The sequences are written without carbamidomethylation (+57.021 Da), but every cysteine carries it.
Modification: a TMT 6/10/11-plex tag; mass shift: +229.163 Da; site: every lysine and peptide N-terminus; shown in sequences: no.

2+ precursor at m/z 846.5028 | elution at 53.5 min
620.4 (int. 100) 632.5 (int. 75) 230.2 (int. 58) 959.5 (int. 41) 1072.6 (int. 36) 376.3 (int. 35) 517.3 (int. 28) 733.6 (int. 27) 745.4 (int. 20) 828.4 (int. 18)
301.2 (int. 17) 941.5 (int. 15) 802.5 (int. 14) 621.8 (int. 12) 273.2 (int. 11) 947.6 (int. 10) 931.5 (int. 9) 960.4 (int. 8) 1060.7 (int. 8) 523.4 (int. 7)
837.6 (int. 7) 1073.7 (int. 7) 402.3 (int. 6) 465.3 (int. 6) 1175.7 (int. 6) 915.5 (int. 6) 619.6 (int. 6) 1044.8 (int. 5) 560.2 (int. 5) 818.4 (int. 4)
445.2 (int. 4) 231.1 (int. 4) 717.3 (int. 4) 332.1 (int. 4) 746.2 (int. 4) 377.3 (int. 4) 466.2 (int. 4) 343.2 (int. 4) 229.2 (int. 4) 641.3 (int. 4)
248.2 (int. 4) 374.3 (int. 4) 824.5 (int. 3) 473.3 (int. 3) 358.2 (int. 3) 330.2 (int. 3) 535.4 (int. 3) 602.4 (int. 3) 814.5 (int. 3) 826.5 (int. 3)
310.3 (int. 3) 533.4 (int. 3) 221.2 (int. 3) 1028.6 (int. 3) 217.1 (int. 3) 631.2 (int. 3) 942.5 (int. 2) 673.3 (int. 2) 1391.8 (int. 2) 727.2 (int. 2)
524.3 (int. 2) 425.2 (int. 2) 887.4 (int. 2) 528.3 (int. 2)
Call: ATDDITLLPFK - 99%
Theoretical neutral mass: 1690.9911 Da
Explained intensity: 72%
Cleavages seen: 9 of 10
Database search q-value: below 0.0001
Organism: Mus musculus
Stretches of unproven order: T6-L7
Annotated peaks:
mz,ion
620.4,y3
632.5,b4
959.5,b7
1072.6,b8
376.3,y1
517.3,b3
733.6,y4
745.4,b5
828.4,b6-H2O
301.2,b1
941.5,b7-H2O
273.2,a1
947.6,y6
931.5,a7
960.4,b7 13C
1060.7,y7
523.4,y2
837.6,precursor-H2O^2
1073.7,b8 13C
402.3,b2
1175.7,y8
818.4,a6
377.3,y1 13C
374.3,a2
602.4,y3-H2O
942.5,b7-H2O 13C
1391.8,y10
524.3,y2 13C

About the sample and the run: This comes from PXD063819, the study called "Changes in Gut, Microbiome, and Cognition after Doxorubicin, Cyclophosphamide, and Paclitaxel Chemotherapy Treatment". Sample: Mus musculus. Peptides were produced with trypsin as the protease. Instrument used: Orbitrap Eclipse. Fragment tolerance: 0.5 m/z.